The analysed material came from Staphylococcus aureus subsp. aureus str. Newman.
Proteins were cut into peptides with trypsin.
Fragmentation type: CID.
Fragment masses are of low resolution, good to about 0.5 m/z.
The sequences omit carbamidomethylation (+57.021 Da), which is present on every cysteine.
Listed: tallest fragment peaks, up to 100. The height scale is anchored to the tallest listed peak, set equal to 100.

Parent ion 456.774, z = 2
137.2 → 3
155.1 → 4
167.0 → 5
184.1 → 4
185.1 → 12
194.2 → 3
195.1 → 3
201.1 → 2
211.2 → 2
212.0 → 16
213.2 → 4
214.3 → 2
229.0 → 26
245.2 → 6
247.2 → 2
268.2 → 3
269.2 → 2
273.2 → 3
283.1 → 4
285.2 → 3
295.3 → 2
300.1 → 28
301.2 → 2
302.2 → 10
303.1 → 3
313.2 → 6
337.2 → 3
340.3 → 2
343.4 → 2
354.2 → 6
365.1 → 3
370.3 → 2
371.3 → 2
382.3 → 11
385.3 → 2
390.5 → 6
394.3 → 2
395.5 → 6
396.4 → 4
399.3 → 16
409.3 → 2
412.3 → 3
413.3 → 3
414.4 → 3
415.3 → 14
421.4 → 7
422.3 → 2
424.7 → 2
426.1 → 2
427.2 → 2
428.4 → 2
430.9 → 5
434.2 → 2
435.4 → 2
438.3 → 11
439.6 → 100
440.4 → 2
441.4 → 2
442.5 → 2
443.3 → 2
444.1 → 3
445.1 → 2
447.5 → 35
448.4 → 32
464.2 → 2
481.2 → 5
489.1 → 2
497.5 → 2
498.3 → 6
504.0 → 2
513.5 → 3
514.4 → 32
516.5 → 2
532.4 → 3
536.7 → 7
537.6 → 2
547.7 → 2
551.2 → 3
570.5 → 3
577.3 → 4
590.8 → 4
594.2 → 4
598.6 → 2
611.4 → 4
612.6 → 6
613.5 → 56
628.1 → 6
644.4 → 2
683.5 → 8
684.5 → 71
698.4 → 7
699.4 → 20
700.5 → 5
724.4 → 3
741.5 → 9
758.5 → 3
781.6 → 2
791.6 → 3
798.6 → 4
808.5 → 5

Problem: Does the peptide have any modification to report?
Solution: Yes, a heavy SILAC label on K8.

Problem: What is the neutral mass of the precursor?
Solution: M = (m/z − 1.00728) × 2 = 911.533 Da.

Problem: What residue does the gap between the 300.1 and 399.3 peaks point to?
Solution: Observed 99.2, residue mass 99.1, matched to valine (V).

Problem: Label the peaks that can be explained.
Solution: y1 = 155.1; y2 = 302.2; y3 = 415.3; y4 = 514.4; y5 = 613.5; y6 = 684.5; y7 = 798.6; b2 = 229.0; b3 = 300.1; b4 = 399.3; b5 = 498.3; b6 = 611.4; b7 = 758.5; y1-H2O = 137.2; y2-NH3 = 285.2; b2-NH3 = 212.0; b3-NH3 = 283.1; b4-NH3 = 382.3; b7-NH3 = 741.5; precursor-H2O(2+) = 447.5

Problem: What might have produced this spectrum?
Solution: NNAVVLFK(+8)
Probability correct: 0.99

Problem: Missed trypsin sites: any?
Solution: There are none.

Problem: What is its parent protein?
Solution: Uncharacterized protein (NWMN_0191, A0A0H3K6H8), residues 424 to 431.